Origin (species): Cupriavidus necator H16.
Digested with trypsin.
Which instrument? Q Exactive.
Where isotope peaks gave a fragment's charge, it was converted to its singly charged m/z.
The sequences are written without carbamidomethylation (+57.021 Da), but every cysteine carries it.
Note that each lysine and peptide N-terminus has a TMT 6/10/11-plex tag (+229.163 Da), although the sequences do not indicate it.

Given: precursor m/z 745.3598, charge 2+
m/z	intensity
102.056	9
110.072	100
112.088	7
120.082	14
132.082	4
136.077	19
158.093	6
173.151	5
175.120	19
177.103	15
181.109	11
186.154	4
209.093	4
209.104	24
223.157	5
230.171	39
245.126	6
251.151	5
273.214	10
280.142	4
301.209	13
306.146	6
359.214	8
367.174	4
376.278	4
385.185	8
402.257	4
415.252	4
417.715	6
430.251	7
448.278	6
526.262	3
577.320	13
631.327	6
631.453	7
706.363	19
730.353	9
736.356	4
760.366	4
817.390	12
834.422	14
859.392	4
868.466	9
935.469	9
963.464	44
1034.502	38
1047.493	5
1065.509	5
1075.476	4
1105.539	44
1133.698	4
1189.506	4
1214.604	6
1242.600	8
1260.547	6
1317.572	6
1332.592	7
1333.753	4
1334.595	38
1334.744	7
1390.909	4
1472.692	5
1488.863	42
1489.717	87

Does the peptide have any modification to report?
No modifications to list.

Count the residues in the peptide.
It has 11 residues.

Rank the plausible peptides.
- ANSEEGFTYSR: 0.99

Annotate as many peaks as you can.
m/z 175.120: y1
m/z 526.262: y4
m/z 730.353: y6
m/z 859.392: y7
m/z 1075.476: y9
m/z 1189.506: y10
m/z 301.209: b1
m/z 415.252: b2
m/z 631.327: b4
m/z 760.366: b5
m/z 817.390: b6
m/z 1065.509: b8
m/z 158.093: y1-NH3
m/z 245.126: y2-NH3
m/z 1047.493: b8-H2O
m/z 273.214: a1
m/z 736.356: precursor-H2O²⁺
m/z 1489.717: precursor
m/z 102.056: imm E
m/z 112.088: imm R-NH3
m/z 120.082: imm F
m/z 136.077: imm Y
m/z 230.171: tag ion

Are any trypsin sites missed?
Count: 0.

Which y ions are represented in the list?
y1, y4, y6, y7, y9 and y10.

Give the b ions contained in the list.
b1, b2, b4, b5, b6 and b8.